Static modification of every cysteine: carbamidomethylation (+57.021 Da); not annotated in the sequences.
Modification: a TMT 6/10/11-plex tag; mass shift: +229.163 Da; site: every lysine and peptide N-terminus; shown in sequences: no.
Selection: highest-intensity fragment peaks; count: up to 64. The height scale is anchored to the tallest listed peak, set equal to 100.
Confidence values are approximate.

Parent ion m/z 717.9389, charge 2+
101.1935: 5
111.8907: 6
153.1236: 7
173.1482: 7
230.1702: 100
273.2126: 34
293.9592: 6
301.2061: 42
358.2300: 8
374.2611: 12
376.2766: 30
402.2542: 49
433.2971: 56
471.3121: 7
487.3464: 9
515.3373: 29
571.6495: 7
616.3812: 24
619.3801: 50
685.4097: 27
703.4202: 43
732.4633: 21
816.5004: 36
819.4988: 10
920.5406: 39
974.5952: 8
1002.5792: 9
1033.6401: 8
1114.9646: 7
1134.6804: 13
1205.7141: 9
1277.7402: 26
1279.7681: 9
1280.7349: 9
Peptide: ATITSLWGK
Certainty: 99%
Alternative assignments: n/a
Modified residues: only the fixed ones | Precursor mass error: -1.1 ppm | Backbone bonds with an ion: 8 of 8 | Observed mass: 1433.863 Da | Residues whose order the peaks leave open: none
What each peak is:
101.1935: 5 none
111.8907: 6 none
153.1236: 7 none
173.1482: 7 none
230.1702: 100 tag ion
273.2126: 34 a1
293.9592: 6 none
301.2061: 42 b1
358.2300: 8 none
374.2611: 12 a2
376.2766: 30 y1
402.2542: 49 b2
433.2971: 56 y2
471.3121: 7 none
487.3464: 9 a3
515.3373: 29 b3
571.6495: 7 none
616.3812: 24 b4
619.3801: 50 y3
685.4097: 27 b5-H2O
703.4202: 43 b5
732.4633: 21 y4
816.5004: 36 b6
819.4988: 10 y5
920.5406: 39 y6
974.5952: 8 none
1002.5792: 9 b7
1033.6401: 8 y7
1114.9646: 7 none
1134.6804: 13 y8
1205.7141: 9 none
1277.7402: 26 none
1279.7681: 9 none
1280.7349: 9 none

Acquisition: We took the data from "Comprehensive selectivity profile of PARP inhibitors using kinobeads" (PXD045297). The sample was taken from Homo sapiens. Experimental condition: material: lysate mix of HEK293, K-562, HepG2 cells and placenta; method: kinobeads pull-down, TMT labelled. The digest was prepared with trypsin.